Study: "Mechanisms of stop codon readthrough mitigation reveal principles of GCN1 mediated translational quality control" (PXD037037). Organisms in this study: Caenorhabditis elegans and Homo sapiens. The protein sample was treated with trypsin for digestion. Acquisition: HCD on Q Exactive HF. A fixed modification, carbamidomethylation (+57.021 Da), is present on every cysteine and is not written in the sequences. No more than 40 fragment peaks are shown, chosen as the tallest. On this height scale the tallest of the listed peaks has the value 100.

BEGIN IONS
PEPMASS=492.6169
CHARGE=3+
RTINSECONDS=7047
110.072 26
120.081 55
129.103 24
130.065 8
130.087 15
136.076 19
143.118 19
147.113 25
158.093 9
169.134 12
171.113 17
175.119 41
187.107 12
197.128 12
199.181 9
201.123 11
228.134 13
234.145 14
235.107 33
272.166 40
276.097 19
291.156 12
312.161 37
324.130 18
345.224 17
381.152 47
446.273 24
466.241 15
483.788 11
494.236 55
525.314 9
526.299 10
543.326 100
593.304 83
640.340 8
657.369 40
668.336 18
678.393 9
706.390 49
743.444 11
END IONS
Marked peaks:
* 543.326 = y5
* 593.304 = b6
* 494.236 = b5
* 706.390 = b7
* 381.152 = b4
* 175.119 = y1
* 657.369 = y6
* 272.166 = y5(2+)
* 110.072 = immonium H
* 446.273 = y4
* 143.118 = internal-GI-CO
* 324.130 = b3
* 345.224 = y3
* 171.113 = internal-GI
* 466.241 = a5
* 228.134 = internal-IN
* 526.299 = y5-NH3
* 158.093 = y1-NH3
* 678.393 = a7
* 525.314 = y5-H2O
* 640.340 = y6-NH3
Peptide matches:
- DAHGIVLINPTGLR | 0.99
Chemical formula: C65H110N20O19
Precursor error: +2.2 ppm
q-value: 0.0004
Protein's organism: Caenorhabditis elegans
Observed mass: 1474.829 Da